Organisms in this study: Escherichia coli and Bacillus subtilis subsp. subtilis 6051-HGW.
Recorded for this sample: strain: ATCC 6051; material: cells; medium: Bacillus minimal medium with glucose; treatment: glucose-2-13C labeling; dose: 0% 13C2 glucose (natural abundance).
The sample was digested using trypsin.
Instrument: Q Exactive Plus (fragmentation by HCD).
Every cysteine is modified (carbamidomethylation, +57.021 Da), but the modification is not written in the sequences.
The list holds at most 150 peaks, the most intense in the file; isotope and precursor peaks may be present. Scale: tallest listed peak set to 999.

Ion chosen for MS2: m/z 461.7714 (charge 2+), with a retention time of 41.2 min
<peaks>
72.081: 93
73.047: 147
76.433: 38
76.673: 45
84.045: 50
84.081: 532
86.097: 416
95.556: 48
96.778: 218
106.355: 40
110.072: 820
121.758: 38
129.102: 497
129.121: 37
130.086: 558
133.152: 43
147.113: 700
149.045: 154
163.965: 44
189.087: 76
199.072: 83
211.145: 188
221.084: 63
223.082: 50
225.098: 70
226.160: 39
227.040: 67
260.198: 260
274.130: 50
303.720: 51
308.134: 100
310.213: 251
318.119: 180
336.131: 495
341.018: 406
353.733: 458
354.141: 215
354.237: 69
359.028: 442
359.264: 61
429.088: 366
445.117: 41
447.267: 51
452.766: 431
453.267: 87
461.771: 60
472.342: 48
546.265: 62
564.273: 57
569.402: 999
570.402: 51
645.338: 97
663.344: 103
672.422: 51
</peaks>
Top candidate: ESHPLVLK (prob. 99%)
Precursor error: -0.1 ppm; Intensity explained: 74%; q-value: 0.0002; From protein: Putative phosphoesterase YjcG (yjcG, O31629); Location: 61-68; Taxon: Bacillus subtilis; Precursor neutral mass: 921.528 Da; Order not fixed by the main ion series: E1-S2
Labelled peaks: 147.113: y1 +K, 260.198: y2 +L, 359.264: y3 +V, 472.342: y4 +L, 569.402: y5 +P, 353.733: y6^2+ +H, 354.141: b3 +ESH, 564.273: b5 +PL, 663.344: b6 +V, 129.102: y1-H2O, 130.086: y1-NH3, 199.072: b2-H2O, 336.131: b3-H2O, 546.265: b5-H2O, 645.338: b6-H2O, 189.087: a2, 452.766: precursor-H2O^2+, 461.771: precursor^2+, 211.145: PL internal, 225.098: SH internal, 310.213: PLV internal, 447.267: HPLV internal, 72.081: imm. V, 84.045: imm. E-H2O, 84.081: imm. K-NH3, 86.097: imm. L/I, 110.072: imm. H, 354.237: y6^2+ isotope, 453.267: precursor-H2O^2+ isotope, 570.402: y5 isotope